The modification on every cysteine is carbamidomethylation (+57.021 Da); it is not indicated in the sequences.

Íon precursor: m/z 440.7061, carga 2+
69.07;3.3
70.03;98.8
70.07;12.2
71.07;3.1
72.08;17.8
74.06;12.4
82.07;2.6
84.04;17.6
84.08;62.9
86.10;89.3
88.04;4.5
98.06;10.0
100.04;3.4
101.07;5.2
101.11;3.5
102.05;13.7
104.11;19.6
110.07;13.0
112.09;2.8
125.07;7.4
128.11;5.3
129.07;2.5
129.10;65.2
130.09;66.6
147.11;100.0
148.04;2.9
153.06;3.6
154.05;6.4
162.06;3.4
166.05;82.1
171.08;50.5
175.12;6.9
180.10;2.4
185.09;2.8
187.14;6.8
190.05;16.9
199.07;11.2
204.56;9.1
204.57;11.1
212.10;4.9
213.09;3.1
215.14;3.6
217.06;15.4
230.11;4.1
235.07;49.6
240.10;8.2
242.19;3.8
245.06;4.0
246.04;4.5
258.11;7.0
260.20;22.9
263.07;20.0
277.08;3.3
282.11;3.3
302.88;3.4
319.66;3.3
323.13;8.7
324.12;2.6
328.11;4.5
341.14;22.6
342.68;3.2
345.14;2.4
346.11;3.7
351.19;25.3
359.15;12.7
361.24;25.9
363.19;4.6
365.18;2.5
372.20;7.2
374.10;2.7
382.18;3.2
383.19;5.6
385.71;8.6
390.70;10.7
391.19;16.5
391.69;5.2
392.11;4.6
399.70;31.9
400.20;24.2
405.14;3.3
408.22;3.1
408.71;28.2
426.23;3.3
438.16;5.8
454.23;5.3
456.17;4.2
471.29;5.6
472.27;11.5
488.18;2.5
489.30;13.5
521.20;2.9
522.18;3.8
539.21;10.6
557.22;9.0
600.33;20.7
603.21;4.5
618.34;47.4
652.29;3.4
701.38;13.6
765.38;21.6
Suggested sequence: N(+0.98)M(+15.99)EQTIK
Estimated confidence: 0.99
Chemical formula: C35H61N9O15S | Monoisotopic mass: 879.4008 Da | Precursor error: -3.6 ppm | Explained intensity: 57% | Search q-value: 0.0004 | Neutral mass: 879.398 Da
Ions assigned:
74.06,T immonium
84.04,E-H2O immonium
84.08,K-NH3 immonium
86.10,L/I immonium
88.04,a1
101.07,Q immonium
101.11,K immonium
102.05,E immonium
129.10,y1-H2O
130.09,y1-NH3
147.11,y1
199.07,b2-CH4SO
235.07,a2
242.19,y2-H2O
245.06,b2-H2O
246.04,b2-NH3
260.20,y2
263.07,b2
328.11,b3-CH4SO
341.14,int EQT-H2O
351.19,y6-CH4SO^2+
359.15,int EQT
361.24,y3
374.10,b3-H2O
383.19,y6^2+
392.11,b3
405.14,int M(+15.99)EQ
408.71,prec-CH4SO^2+
456.17,b4-CH4SO
471.29,y4-H2O
472.27,y4-NH3
489.30,y4
557.22,b5-CH4SO
600.33,y5-H2O
603.21,b5-H2O
618.34,y5
701.38,y6-CH4SO
765.38,y6

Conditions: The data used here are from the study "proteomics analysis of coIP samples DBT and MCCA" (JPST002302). Sample origin: Mus musculus. Conditions of this sample: genotype: wild type; treatment: anti-MCCA antibody pull-down. The protease used was trypsin. The fragmentation method was HCD, and the measurements were made on Q Exactive.